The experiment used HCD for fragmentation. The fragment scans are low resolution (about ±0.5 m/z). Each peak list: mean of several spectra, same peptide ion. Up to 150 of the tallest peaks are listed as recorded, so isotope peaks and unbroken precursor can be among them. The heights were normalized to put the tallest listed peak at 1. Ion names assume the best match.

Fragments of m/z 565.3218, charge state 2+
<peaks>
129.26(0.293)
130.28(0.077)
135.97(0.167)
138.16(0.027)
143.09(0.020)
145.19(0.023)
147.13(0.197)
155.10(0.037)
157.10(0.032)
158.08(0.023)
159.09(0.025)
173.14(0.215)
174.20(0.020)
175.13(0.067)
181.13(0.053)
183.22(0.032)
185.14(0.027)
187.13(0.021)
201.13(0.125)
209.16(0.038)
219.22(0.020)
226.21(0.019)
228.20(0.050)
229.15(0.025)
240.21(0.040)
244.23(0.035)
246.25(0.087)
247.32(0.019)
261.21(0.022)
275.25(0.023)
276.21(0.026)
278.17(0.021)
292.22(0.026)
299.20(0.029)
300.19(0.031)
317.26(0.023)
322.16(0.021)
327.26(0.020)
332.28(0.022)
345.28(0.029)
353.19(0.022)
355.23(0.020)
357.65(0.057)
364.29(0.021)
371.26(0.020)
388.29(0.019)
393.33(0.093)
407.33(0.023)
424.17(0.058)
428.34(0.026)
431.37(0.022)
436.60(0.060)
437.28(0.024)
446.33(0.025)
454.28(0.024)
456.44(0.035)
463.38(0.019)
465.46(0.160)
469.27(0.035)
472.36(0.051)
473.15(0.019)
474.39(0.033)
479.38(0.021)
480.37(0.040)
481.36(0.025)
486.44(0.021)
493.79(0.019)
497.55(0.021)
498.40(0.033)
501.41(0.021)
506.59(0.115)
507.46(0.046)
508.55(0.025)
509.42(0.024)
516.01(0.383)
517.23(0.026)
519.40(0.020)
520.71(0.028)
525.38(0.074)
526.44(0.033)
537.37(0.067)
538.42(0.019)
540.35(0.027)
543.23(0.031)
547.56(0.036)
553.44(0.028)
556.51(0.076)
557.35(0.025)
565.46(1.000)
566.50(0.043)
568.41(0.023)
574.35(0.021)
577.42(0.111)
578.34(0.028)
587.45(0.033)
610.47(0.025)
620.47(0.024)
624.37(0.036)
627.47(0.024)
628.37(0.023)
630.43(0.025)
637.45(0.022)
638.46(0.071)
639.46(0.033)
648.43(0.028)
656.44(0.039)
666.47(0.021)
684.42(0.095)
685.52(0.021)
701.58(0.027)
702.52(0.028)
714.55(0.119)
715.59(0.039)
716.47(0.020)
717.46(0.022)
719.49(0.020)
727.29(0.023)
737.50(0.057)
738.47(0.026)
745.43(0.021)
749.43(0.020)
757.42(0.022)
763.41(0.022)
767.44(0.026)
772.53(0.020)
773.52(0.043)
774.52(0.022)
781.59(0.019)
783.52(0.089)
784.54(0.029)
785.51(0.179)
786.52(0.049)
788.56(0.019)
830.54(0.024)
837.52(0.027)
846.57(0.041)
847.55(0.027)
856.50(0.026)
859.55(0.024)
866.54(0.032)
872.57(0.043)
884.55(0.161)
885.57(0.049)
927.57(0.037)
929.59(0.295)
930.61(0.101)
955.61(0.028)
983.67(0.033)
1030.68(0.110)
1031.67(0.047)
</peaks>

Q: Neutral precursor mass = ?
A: From (m/z − 1.00728) × 2 we get 1128.629 Da.

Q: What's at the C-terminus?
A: Lysine (K)

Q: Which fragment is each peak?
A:
129.26,y1-H2O
147.13,y1
173.14,a2
183.22,b2-H2O
201.13,b2
228.20,y2-H2O
240.21,b3-H2O
246.25,y2
317.26,a4
327.26,b4-H2O
345.28,b4
393.33,y3
465.46,y9 2+
506.59,y4
507.46,y4 M+1
516.01,y10 2+
525.38,a6
556.51,p-H2O 2+
577.42,y5
578.34,y5 M+1
624.37,b7
714.55,y6
715.59,y6 M+1
719.49,b8-H2O
737.50,b8
738.47,b8 M+1
785.51,y7
786.52,y7 M+1
866.54,b9-H2O
872.57,y8
884.55,b9
885.57,b9 M+1
929.59,y9
930.61,y9 M+1
983.67,b10
1030.68,y10
1031.67,y10 M+1

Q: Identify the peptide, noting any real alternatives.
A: VTGSAHALFVK, high

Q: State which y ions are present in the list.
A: y1, y2, y3, y4, y5, y6, y7, y8, y9 and y10.

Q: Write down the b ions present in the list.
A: b2, b4, b7, b8, b9 and b10.

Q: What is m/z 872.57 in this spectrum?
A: The peak at m/z 872.57 comes from y8, that is, the last 8 residues (SAHALFVK), charge 1+.